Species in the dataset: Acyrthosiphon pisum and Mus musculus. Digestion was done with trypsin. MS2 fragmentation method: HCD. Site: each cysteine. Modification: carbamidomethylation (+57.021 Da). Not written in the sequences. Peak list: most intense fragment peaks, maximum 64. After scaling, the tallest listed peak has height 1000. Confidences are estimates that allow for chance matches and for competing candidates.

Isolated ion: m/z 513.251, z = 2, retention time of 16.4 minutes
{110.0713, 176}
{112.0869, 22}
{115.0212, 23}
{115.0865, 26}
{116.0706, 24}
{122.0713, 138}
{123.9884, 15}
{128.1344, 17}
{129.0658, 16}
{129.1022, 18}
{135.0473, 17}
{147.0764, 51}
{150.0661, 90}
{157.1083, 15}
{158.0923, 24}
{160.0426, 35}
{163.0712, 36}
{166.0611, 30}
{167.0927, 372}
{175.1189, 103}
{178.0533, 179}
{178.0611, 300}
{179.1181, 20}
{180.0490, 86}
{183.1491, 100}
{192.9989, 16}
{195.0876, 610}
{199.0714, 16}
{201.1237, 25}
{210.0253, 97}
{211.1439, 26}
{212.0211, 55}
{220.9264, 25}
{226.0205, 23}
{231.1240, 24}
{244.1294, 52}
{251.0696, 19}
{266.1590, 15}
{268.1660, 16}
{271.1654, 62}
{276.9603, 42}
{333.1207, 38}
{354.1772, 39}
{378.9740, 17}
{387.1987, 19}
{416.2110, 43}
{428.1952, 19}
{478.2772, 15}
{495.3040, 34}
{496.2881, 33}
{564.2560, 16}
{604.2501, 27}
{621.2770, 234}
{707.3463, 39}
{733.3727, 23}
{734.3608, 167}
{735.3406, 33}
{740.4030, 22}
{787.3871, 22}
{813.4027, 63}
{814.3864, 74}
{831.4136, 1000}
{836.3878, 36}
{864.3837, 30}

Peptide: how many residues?
It has 10 residues.

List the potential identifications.
#1 GHPLGCTGAR (very high, 99%)

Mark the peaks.
110.0713	imm(H)
112.0869	imm(R-NH3)
129.0658	internal GA
157.1083	y1-H2O
158.0923	y1-NH3
167.0927	a2
175.1189	y1
183.1491	internal PL-CO
195.0876	b2
211.1439	internal PL
268.1660	internal PLG
387.1987	y4-NH3
416.2110	y8++
428.1952	internal PLGC
564.2560	y5
604.2501	y6-NH3
621.2770	y6
734.3608	y7
813.4027	y8-H2O
814.3864	y8-NH3
831.4136	y8

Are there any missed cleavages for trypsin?
No missed sites.

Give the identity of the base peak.
That peak, m/z 831.4136, is y8: the last 8 residues (PLGCTGAR), charge 1+.

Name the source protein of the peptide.
3-ketoacyl-CoA thiolase A, peroxisomal (Acaa1a, Q921H8, Mus musculus), residues 376 to 385; number of other genes with the same peptide: 1.

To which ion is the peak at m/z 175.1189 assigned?
m/z 175.1189 is labelled y1, which refers to the last residue (R), charge 1+.